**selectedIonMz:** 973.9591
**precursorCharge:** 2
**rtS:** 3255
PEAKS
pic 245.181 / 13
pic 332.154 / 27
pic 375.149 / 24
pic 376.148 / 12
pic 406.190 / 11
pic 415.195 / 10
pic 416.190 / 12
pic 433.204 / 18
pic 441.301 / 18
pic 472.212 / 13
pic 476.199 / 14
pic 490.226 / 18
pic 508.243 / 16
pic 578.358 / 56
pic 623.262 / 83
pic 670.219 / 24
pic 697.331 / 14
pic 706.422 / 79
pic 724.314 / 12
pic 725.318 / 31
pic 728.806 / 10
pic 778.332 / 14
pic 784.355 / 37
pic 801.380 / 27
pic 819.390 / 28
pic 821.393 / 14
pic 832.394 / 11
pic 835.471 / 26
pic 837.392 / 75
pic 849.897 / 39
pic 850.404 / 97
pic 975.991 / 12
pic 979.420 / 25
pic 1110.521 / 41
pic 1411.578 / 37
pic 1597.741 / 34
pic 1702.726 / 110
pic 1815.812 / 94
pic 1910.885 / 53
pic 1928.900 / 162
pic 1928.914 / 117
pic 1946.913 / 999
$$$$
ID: FTTTGDTIC(+57.02)DEQHPVIL
Estimated confidence: 0.99
Close rivals: none
Modifications: carbamidomethylation on C9
Mass error: -2.8 ppm
Bond coverage: 12 of 16
Peptide ends: one end was not made by the enzyme
Residues the ladder does not order: F1-T2, T4-G5, C9-D10, P14-V15
Labelled peaks:
y2: 245.18
y4: 441.30
y5: 578.36
y6: 706.42
y7: 835.47
y9: 1110.52
y14: 1597.74
y15^2: 849.90
b5: 508.24
b6: 623.26
b7: 724.31
b8: 837.39
b15: 1702.73
b16: 1815.81
b3-H2O: 332.15
b4-H2O: 433.20
b5-H2O: 490.23
b8-H2O: 819.39
b9-H2O: 979.42
precursor: 1946.91
int(TTGD): 375.15

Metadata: Peptides were generated by digestion with trypsin.